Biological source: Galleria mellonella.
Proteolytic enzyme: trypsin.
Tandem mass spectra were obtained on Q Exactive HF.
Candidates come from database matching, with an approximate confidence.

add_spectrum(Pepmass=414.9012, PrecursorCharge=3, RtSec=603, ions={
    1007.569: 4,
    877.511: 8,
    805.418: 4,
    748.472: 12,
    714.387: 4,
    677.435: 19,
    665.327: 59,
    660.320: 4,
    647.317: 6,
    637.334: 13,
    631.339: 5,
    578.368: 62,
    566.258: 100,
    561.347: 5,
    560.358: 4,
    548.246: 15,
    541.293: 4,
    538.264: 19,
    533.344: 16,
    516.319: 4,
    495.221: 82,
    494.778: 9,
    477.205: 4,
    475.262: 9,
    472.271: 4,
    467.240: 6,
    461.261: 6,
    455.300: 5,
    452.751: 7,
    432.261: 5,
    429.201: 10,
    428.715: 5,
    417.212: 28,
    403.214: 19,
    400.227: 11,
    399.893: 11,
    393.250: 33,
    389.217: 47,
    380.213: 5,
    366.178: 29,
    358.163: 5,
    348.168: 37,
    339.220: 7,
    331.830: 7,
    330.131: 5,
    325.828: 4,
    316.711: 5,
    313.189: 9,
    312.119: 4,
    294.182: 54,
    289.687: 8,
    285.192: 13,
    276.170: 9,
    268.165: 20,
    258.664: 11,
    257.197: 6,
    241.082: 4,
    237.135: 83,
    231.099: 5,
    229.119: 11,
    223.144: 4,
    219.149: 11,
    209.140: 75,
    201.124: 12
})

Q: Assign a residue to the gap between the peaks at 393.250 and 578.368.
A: For a gap of 185.118, the match is lysine (K) with carbamidomethylation, with residue mass 185.116.

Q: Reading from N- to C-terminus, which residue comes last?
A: Lysine, K.

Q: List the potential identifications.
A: HVEEAVK(cam)VFK (prob. 0.90)

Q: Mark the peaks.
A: 201.124 (int. VE-CO), 209.140 (a2), 229.119 (int. VE), 237.135 (b2), 257.197 (int. VK(cam)-CO), 276.170 (y2-H2O), 285.192 (int. VK(cam)), 289.687 (y4(2+)), 294.182 (y2), 312.119 (int. EEA-H2O), 330.131 (int. EEA), 339.220 (y5(2+)), 348.168 (b3-H2O), 358.163 (int. VEE), 366.178 (b3), 393.250 (y3), 417.212 (b7-NH3(2+)), 429.201 (int. VEEA), 432.261 (int. K(cam)VF), 455.300 (int. AVK(cam)V), 475.262 (b8(2+)), 494.778 (y8-H2O(2+)), 495.221 (b4), 538.264 (a5), 548.246 (b5-H2O), 560.358 (y4-H2O), 566.258 (b5), 578.368 (y4), 637.334 (a6), 647.317 (b6-H2O), 665.327 (b6), 677.435 (y5), 748.472 (y6), 877.511 (y7)

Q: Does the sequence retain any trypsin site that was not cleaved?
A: Count: 0.

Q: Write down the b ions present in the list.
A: b2, b3, b4, b5, b6 and b8.